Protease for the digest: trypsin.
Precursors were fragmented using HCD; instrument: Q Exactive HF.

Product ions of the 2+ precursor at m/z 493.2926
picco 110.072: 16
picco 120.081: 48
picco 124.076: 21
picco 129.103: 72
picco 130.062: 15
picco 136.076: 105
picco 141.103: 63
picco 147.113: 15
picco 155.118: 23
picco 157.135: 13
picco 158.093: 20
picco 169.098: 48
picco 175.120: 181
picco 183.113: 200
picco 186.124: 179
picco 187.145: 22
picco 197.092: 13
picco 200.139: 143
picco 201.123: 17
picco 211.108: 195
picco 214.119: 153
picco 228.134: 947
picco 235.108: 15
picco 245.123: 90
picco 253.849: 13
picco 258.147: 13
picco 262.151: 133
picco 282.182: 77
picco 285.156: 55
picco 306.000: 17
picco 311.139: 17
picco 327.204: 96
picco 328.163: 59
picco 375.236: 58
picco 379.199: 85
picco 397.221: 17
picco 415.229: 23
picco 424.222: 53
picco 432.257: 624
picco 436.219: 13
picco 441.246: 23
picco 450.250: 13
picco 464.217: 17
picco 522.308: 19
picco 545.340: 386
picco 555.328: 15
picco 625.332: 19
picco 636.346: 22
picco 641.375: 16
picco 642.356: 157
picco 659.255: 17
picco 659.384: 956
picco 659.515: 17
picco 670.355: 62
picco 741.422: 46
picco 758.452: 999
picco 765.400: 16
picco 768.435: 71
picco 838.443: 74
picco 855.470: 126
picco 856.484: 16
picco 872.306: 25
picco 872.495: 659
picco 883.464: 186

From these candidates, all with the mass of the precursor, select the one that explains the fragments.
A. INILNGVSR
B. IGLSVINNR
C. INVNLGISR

C. Matched b and y ions by option: 5 for A, 2 for B and 11 for C.

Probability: 99%
Fragment assignments: {"175.120": "y1 +R", "262.151": "y2 +S", "375.236": "y3 +I", "432.257": "y4 +G", "545.340": "y5 +L", "659.384": "y6 +N", "758.452": "y7 +V", "872.495": "y8 +N", "228.134": "b2 +IN", "327.204": "b3 +V", "441.246": "b4 +N", "158.093": "y1-NH3", "245.123": "y2-NH3", "415.229": "y4-NH3", "641.375": "y6-H2O", "642.356": "y6-NH3", "741.422": "y7-NH3", "855.470": "y8-NH3", "211.108": "b2-NH3", "424.222": "b4-NH3", "200.139": "a2", "183.113": "internal IS-H2O", "186.124": "internal NV-CO", "201.123": "internal IS", "214.119": "internal NV", "258.147": "internal GIS", "285.156": "internal NLG", "328.163": "internal NVN"}